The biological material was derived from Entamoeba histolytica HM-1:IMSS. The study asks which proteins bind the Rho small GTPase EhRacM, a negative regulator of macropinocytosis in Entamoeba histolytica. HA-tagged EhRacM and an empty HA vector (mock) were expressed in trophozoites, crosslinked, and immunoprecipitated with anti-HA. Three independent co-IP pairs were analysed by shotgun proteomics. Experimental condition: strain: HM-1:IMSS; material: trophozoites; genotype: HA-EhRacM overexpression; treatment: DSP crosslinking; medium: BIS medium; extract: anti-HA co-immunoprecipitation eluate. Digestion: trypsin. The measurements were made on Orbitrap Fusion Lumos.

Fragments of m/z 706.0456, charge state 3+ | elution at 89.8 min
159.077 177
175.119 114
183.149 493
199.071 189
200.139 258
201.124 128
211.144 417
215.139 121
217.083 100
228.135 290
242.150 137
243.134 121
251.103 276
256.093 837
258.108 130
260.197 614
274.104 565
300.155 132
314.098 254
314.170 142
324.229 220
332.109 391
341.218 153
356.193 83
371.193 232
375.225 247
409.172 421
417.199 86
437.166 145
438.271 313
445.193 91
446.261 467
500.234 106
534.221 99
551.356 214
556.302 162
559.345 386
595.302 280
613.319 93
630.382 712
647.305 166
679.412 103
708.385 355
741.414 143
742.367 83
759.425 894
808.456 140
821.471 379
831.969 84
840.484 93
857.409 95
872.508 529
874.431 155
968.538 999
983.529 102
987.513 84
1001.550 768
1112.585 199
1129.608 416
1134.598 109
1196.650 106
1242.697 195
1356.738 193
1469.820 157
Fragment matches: 260.197 y2 +LK; 375.225 y3 +D; 446.261 y4 +A; 559.345 y5 +L; 630.382 y6 +A; 759.425 y7 +E; 872.508 y8 +L; 1001.550 y9 +E; 1129.608 y10 +Q; 1242.697 y11 +I; 1356.738 y12 +N; 1469.820 y13 +L; 840.484 y15^2+ +PI; 159.077 b2 +GT; 274.104 b3 +D; 437.166 b4 +Y; 534.221 b5 +P; 647.305 b6 +I; 874.431 b8 +LN; 987.513 b9 +I; 741.414 y7-H2O; 1112.585 y10-NH3; 556.302 y10-H2O^2+; 831.969 y15-NH3^2+; 256.093 b3-H2O; 857.409 b8-NH3; 409.172 a4; 183.149 int. PI-CO; 199.071 int. TD-H2O; 200.139 int. LN-CO; 211.144 int. PI; 215.139 int. EL-CO; 217.083 int. TD; 228.135 int. LN; 242.150 int. IQ; 243.134 int. EL; 258.108 int. QE; 300.155 int. LAD; 314.170 int. LEA; 324.229 int. PIL; 341.218 int. ILN; 356.193 int. NIQ; 371.193 int. IQE; 438.271 int. PILN; 500.234 int. QELE; 551.356 int. PILNI; 679.412 int. PILNIQ
Peptide call: GTDYPILNIQELEALADLK - 0.99
Mods: none
Elemental formula: C95H154N22O32
Precursor mass error: +2.4 ppm
Intensity explained: 76%
Backbone bonds with an ion: 16 of 18
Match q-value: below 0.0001
Precursor neutral mass: 2115.115 Da
Order not shown by the fragments: G1-T2, L18-K19